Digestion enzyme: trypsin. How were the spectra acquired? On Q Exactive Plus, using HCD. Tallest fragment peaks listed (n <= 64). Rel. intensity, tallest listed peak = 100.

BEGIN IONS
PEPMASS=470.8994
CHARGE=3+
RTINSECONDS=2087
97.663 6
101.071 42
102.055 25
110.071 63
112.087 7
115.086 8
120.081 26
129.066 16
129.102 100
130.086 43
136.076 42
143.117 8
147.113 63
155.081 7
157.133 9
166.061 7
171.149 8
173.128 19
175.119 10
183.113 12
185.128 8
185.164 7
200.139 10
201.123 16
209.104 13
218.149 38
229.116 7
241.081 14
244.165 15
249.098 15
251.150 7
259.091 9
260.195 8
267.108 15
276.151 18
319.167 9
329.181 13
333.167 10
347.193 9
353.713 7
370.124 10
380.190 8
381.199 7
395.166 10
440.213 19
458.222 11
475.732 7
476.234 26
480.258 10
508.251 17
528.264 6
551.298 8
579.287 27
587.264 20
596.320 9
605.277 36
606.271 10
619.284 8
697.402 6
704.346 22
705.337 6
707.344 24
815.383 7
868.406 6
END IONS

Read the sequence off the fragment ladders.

The 3+ precursor at m/z 470.8994 corresponds to a neutral mass of 1409.676 Da.

y series, C-terminal residue first, counted from water plus a proton (19.018):
y1 147.113: +128.095 = K
y2 218.149: +71.036 = A
y3 347.193: +129.044 = E
y4 476.234: +129.041 = E
y5 605.277: +129.043 = maybe E
y6 704.346: +99.069 = V
Delta mass, final y ion to intact peptide (MH+): 706.34 = a gap, not read here

b ions: N-terminus first, starting mass one proton (1.007):
b? 129.066: +128.059 = tentatively Q, or A + G, order unknown
b? 395.166: +266.100 = tentatively E + H, order unknown
b? 508.251: +113.085 = L/I
b? 579.287: +71.036 = A
b? 707.344: +128.057 = Q

What the steps support is <gap 128.059><gap 266.100>LAQV<gap 129.043>EEAK; they leave the rest open. Leu and Ile weigh the same, so both are written L.

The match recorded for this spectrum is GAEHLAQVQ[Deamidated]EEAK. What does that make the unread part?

GA accounts for the 128.059 gap (calc. 128.059).
EH accounts for the 266.100 gap (calc. 266.102).
Q[Deamidated] accounts for the 129.043 gap (calc. 129.043).
Total: 1409.679 Da calculated, 1409.676 Da from the precursor.

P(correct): 0.99
Ions assigned: 147.113 [y(1)] | 218.149 [y(2)] | 347.193 [y(3)] | 476.234 [y(4)] | 605.277 [y(5)] | 704.346 [y(6)] | 129.066 [b(2)] | 395.166 [b(4)] | 508.251 [b(5)] | 579.287 [b(6)] | 707.344 [b(7)] | 129.102 [y(1)-H2O] | 130.086 [y(1)-NH3] | 200.139 [y(2)-H2O] | 201.123 [y(2)-NH3] | 329.181 [y(3)-H2O] | 458.222 [y(4)-H2O] | 587.264 [y(5)-H2O] | 815.383 [y(7)-NH3] | 101.071 [a(2)] | 480.258 [a(5)] | 157.133 [internal-LA-CO] | 185.128 [internal-LA] | 229.116 [internal-VQ[Deamidated]] | 241.081 [internal-Q[Deamidated]E-H2O] | 249.098 [internal-EH-H2O] | 251.150 [internal-HL] | 259.091 [internal-Q[Deamidated]E] | 267.108 [internal-EH] | 380.190 [internal-EHL] | 102.055 [imm(E)] | 110.071 [imm(H)]